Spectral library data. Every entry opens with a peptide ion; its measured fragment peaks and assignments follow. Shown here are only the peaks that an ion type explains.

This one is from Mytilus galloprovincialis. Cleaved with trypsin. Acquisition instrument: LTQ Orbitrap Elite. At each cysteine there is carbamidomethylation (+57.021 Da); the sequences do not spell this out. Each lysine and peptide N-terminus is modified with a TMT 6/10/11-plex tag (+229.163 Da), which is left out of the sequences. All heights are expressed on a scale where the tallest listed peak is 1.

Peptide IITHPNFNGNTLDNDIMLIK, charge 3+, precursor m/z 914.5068
1) 110.071=0.18 immonium H
2) 120.080=0.03 immonium F
3) 184.108=0.07 internal PN-CO
4) 212.103=0.19 internal PN
5) 217.136=0.03 internal IM-CO
6) 230.077=0.04 internal DN
7) 230.170=0.35 whole tag
8) 245.131=0.02 internal IM
9) 262.119=0.03 internal NF
10) 273.119=0.03 internal GNT
11) 315.260=0.10 a1
12) 330.166=0.02 internal TLD
13) 343.161=0.03 internal LDN
14) 343.254=0.18 b1
15) 345.102=0.05 internal DND
16) 359.171=0.05 internal PNF
17) 376.275=0.44 y1
18) 428.343=0.05 a2
19) 456.338=0.28 b2
20) 458.186=0.05 internal LDND
21) 473.213=0.02 internal PNFN
22) 489.360=0.35 y2
23) 529.391=0.04 a3
24) 539.374=0.14 b3-H2O
25) 557.386=0.78 b3
26) 602.443=0.34 y3
27) 666.450=0.39 a4
28) 676.434=0.16 b4-H2O
29) 694.445=1.00 b4
30) 733.484=0.56 y4
31) 846.570=0.19 y5
32) 905.541=0.09 b6
33) 961.589=0.10 y6
34) 1075.633=0.10 y7
35) 1166.642=0.04 b8
36) 1190.666=0.14 y8
37) 1303.741=0.12 y9
Confidence in the match: 0.99

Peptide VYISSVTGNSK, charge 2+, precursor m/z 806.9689
1) 136.076=0.02 immonium Y
2) 230.170=1.00 whole tag
3) 249.159=0.02 internal YI-CO
4) 277.155=0.02 internal YI
5) 301.244=0.33 a1
6) 329.239=0.50 b1
7) 360.152=0.02 internal TGNS
8) 376.276=0.12 y1
9) 463.308=0.14 y2
10) 492.302=0.55 b2
11) 577.350=0.05 y3
12) 577.391=0.07 a3
13) 605.387=0.23 b3
14) 634.372=0.19 y4
15) 664.421=0.02 a4
16) 674.404=0.03 b4-H2O
17) 692.419=0.21 b4
18) 735.419=0.35 y5
19) 751.454=0.05 a5
20) 761.439=0.10 b5-H2O
21) 779.450=0.28 b5
22) 834.490=0.12 y6
23) 850.521=0.04 a6
24) 860.502=0.05 b6-H2O
25) 878.520=0.13 b6
26) 921.518=0.19 y7
27) 979.564=0.13 b7
28) 990.539=0.03 y8-H2O
29) 991.525=0.03 y8-NH3
30) 1008.551=0.49 y8
31) 1036.578=0.03 b8
32) 1104.611=0.03 y9-NH3
33) 1121.637=0.19 y9
34) 1150.628=0.06 b9
35) 1267.669=0.06 y10-NH3
36) 1284.702=0.28 y10
Confidence in the match: 0.99

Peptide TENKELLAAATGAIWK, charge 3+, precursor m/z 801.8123
1) 159.092=0.10 immonium W
2) 230.170=0.87 whole tag
3) 303.225=0.06 a1
4) 376.275=0.51 y1
5) 460.261=0.12 b2
6) 562.355=1.00 y2
7) 643.891=0.10 b7++
8) 675.436=0.33 y3
9) 746.476=0.13 y4
10) 803.499=0.46 y5
11) 904.548=0.38 y6
12) 975.587=0.34 y7
13) 1046.613=0.27 y8
14) 1060.606=0.13 b5
15) 1117.649=0.35 y9
16) 1230.733=0.20 y10
17) 1286.754=0.15 b7
18) 1428.838=0.15 b9
19) 1472.872=0.14 y12
Confidence in the match: 0.99

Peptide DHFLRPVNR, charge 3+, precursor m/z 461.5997
1) 110.071=0.88 immonium H
2) 112.087=0.20 immonium R-NH3
3) 120.081=0.79 immonium F
4) 158.093=0.12 y1-NH3
5) 175.119=0.51 y1
6) 230.170=1.00 whole tag
7) 272.136=0.11 y2-NH3
8) 289.163=0.09 y2
9) 345.197=0.35 b1
10) 388.231=0.10 y3
11) 454.261=0.32 a2
12) 468.257=0.23 y4-NH3
13) 482.256=0.94 b2
14) 485.284=0.81 y4
15) 601.330=0.18 a3
16) 624.359=0.19 y5-NH3
17) 629.324=0.11 b3
18) 737.439=0.42 y6-NH3
19) 742.414=0.10 b4
20) 884.510=0.60 y7-NH3
21) 1382.782=0.14 p
Confidence in the match: 0.99